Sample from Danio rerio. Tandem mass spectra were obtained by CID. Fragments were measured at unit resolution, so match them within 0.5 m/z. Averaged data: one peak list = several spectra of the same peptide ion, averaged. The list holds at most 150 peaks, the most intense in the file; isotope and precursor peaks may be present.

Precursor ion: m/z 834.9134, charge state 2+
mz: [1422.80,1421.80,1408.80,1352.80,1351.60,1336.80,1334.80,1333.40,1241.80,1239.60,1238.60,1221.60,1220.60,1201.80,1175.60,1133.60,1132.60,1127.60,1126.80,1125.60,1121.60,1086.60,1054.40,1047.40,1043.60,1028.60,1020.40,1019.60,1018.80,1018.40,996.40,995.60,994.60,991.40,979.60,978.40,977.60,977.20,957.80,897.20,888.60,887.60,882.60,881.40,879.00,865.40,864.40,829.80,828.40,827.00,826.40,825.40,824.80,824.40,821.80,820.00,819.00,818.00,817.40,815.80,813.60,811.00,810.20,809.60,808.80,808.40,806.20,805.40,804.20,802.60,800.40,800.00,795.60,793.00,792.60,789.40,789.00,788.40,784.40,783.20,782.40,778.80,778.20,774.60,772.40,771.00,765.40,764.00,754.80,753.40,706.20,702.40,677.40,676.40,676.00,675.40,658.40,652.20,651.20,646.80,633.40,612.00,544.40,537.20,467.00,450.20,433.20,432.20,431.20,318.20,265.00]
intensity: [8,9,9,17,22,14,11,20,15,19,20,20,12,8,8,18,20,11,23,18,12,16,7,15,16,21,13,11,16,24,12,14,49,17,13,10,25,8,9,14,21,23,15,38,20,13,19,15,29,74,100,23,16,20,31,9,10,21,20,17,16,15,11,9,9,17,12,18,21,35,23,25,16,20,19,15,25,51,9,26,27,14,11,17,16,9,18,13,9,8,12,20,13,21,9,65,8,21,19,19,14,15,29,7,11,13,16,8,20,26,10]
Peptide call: Q[-17.0265]HSNSNMVIMLIGNK
Confidence: high, 99%
Matched intensity: 35%; Order not fixed by the main ion series: Q1-N4, N14-K15
Interpreted peaks:
y3 or b3-H2O	318.20
y4	431.20
b4-NH3	433.20
b4	450.20
b5	537.20
y5	544.40
b6-H2O	633.40
b6	651.20
y6	675.40
b7	782.40
y7	788.40
precursor-H2O^2	826.40
b8-NH3	864.40
b8	881.40
b8+i	882.60
y8	887.60
b9	994.60
b9+i	995.60
y9	1018.80
b10	1125.60
y10	1132.60
y10+i	1133.60
y11-H2O	1201.80
b11-H2O	1220.60
b11-NH3	1221.60
b11	1238.60
b11+i	1239.60
b12	1351.60
b13	1408.80